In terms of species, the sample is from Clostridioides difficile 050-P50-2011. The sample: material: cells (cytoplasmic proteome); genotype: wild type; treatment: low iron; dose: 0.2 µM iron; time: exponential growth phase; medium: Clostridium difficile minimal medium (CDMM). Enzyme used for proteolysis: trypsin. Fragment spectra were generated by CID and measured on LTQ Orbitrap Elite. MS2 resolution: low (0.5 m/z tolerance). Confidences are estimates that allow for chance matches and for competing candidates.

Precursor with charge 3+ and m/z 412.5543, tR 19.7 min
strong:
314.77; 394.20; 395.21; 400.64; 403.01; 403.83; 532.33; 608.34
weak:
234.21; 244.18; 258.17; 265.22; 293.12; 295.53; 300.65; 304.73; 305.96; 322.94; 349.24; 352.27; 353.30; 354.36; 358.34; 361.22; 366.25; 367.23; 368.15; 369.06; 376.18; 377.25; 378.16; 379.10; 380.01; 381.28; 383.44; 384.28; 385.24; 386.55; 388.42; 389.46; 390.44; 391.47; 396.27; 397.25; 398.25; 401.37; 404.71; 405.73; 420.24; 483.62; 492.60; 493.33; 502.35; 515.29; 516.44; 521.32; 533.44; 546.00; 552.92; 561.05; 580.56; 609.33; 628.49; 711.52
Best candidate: GKETVISTADSK (almost certain)
Modified residues: none
Formula: C51H90N14O21
Bond coverage: 4 of 11
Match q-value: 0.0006
Source protein: Acetate kinase (ackA, Q18B36)
Position in protein: 364-375
Taxon: Clostridioides difficile
Measured neutral mass: 1234.641 Da
Order not fixed by the main ion series: G1-V5, T8-D10, S11-K12
Peak labels:
234.21	y2
521.32	y5
608.34	y6
304.73	y6²⁺
361.22	y7²⁺
515.29	b5
628.49	b6
314.77	b6²⁺
358.34	b7²⁺
398.25	b4-H2O
516.44	b5 isotope
609.33	y6 isotope